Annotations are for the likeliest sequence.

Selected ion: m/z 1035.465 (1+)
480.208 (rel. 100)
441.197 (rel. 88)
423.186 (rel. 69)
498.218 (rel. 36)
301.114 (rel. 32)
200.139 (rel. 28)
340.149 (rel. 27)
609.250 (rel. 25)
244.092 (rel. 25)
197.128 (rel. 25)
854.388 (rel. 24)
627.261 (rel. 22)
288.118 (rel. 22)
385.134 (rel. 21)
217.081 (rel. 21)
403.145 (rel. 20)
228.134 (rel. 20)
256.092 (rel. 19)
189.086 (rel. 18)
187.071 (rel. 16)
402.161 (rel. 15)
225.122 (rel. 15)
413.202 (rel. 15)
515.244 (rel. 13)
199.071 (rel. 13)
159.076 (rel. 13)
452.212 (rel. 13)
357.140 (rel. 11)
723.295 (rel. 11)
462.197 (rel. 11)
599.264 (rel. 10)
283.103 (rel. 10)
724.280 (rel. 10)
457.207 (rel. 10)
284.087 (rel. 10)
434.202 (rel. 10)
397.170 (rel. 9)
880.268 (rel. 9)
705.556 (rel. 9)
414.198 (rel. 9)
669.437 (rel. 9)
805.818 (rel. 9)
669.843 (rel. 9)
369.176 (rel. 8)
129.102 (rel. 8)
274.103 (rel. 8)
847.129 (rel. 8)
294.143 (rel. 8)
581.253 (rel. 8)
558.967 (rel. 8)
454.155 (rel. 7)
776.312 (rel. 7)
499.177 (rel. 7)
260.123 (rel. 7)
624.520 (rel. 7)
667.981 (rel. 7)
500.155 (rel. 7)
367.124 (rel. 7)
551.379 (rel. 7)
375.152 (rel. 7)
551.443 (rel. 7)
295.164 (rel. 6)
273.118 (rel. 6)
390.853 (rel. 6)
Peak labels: {"y2": 295.164, "b2": 225.122, "b3": 340.149, "b4": 441.197, "b5": 498.218, "b6": 627.261, "b8": 854.388, "b4-H2O": 423.186, "b5-H2O": 480.208, "b6-H2O": 609.250, "b7-H2O": 723.295, "b7-NH3": 724.280, "a2": 197.128, "a4": 413.202, "a6": 599.264, "internal TG": 159.076, "internal GE": 187.071, "internal DT-CO": 189.086, "internal DT-H2O": 199.071, "internal NL-CO": 200.139, "internal DT": 217.081, "internal NL": 228.134, "internal EN": 244.092, "internal DTG-H2O": 256.092, "internal DTG": 274.103, "internal GEN-H2O": 283.103, "internal TGE": 288.118, "internal GEN": 301.114, "internal TGEN": 402.161, "internal DTGE": 403.145, "internal GENL": 414.198}
Interpretation: (pyro)-QIDTGENLY
Match probability: 99%
Also possible: none close
Bonds covered: 7 of 8
Protein match: Zinc finger protein 267 (ZNF267, Q14586)
Residues: 372-380
Taxon: Homo sapiens
Residues whose order the peaks leave open: Q1-I2

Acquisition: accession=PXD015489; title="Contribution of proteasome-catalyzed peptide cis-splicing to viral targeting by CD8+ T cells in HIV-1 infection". The sample was sourced from Homo sapiens. Recorded for this sample: strain: C8166; material: T cell line cells; treatment: HIV-1 IIIB infection; extract: HLA class I-bound peptides (W6/32 immunoprecipitation). Digestion enzyme: none used. Data were collected on Orbitrap Fusion Lumos.